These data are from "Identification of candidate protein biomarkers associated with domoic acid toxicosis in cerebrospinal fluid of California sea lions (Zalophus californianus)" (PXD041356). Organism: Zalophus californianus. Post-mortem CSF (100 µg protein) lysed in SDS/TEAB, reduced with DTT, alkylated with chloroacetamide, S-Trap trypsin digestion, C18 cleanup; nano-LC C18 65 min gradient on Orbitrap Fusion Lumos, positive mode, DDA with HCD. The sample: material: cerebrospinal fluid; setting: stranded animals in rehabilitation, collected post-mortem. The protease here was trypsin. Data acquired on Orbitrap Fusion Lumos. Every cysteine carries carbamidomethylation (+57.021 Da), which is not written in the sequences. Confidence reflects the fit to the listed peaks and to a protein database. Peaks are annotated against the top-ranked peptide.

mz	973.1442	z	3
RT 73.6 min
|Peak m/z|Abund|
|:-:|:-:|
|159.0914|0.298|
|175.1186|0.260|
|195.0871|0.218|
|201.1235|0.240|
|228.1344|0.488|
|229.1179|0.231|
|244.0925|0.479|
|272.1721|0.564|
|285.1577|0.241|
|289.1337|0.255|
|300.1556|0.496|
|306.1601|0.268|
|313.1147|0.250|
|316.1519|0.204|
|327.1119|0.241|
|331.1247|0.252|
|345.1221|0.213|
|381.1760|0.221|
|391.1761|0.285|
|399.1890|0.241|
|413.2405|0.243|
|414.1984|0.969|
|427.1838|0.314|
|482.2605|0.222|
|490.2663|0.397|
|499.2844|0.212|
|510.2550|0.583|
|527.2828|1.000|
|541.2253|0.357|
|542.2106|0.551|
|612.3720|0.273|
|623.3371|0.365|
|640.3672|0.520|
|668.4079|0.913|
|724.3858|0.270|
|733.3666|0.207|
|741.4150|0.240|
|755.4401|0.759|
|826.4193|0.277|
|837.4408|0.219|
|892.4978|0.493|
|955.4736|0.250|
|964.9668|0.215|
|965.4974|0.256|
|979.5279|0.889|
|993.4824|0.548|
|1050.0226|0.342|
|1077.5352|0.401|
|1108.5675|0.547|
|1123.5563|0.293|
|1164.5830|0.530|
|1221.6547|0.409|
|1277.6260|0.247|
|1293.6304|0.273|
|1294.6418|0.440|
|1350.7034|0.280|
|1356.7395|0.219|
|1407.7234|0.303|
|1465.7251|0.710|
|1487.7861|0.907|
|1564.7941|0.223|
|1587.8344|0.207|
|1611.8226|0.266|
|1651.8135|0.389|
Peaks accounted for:
175.1186,y1
201.1235,int. SI
229.1179,int. ID
244.0925,b2
272.1721,y2
285.1577,int. LGN
313.1147,b3-H2O
316.1519,int. DSI
331.1247,b3
427.1838,b4-NH3
490.2663,y9++
541.2253,b5-H2O
542.2106,b5-NH3
668.4079,y6
733.3666,y13++
755.4401,y7
826.4193,y15++
892.4978,y8
964.9668,y17++
979.5279,y9
993.4824,y18++
1050.0226,y19++
1108.5675,y10
1123.5563,y20++
1221.6547,y11
1350.7034,y12
1465.7251,y13
1564.7941,y14
1651.8135,y15
Proposed sequence: QDSIDLFLGNYSVDELESHSPLSVPR (prob. 99%)
Molecular formula: C128H197N33O45; Monoisotopic mass: 2916.4141 Da; Explained intensity: 48%; Bonds covered: 18 of 25; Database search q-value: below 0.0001; Protein's organism: Zalophus californianus; Neutral mass: 2916.411 Da